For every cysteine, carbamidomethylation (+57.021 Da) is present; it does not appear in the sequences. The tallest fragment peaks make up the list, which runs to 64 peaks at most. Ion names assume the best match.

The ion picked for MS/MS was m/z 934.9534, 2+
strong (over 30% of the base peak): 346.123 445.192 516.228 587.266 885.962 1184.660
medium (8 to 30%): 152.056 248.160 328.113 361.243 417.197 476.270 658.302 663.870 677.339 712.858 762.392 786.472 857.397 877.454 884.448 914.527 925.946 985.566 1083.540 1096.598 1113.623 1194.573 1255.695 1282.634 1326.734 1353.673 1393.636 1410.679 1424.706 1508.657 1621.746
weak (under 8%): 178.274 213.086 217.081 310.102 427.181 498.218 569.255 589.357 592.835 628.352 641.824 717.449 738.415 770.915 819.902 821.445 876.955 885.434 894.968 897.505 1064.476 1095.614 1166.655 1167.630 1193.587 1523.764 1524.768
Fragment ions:
- b2-H2O, 213.086
- TD internal, 217.081
- y2, 248.160
- b3-H2O, 328.113
- b3, 346.123
- y3, 361.243
- a4, 417.197
- b4-H2O, 427.181
- b4, 445.192
- y4, 476.270
- b5-H2O, 498.218
- b5, 516.228
- b6-H2O, 569.255
- b6, 587.266
- y5, 589.357
- y11-H3PO4 2+, 592.835
- y12-H3PO4 2+, 628.352
- y11 2+, 641.824
- b7, 658.302
- y13-H3PO4 2+, 663.870
- y12 2+, 677.339
- y13 2+, 712.858
- y6, 717.449
- y14 2+, 762.392
- y15-H3PO4 2+, 770.915
- y7-H3PO4, 786.472
- y15 2+, 819.902
- y16-H3PO4 2+, 821.445
- b9, 857.397
- y7, 884.448
- parent-H3PO4 2+, 885.962
- y8-H3PO4, 914.527
- parent-H2O 2+, 925.946
- y9-H3PO4, 985.566
- y9, 1083.540
- y10-H3PO4, 1113.623
- y11-H3PO4, 1184.660
- y10-H2O, 1193.587
- y10-NH3, 1194.573
- y12-H3PO4, 1255.695
- y11, 1282.634
- y13-H3PO4, 1326.734
- y12, 1353.673
- b13, 1393.636
- b14-H3PO4, 1410.679
- y13, 1424.706
- b14, 1508.657
- y14, 1523.764
- y14 M+1, 1524.768
- b15, 1621.746
Sequence: [Acetyl]-STDVAAAQAQS[Phospho]KIDLTK
Estimated confidence: 0.99
Other candidates: none found
Formula: C75H130N21O32P
Matched intensity: 90%

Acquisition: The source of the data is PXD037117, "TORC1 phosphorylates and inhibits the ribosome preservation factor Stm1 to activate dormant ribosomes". The study covers Saccharomyces cerevisiae and Homo sapiens. Conditions of this sample: extract: phosphopeptides (Fe(III)-IMAC enrichment). Data acquired on Orbitrap Fusion Lumos.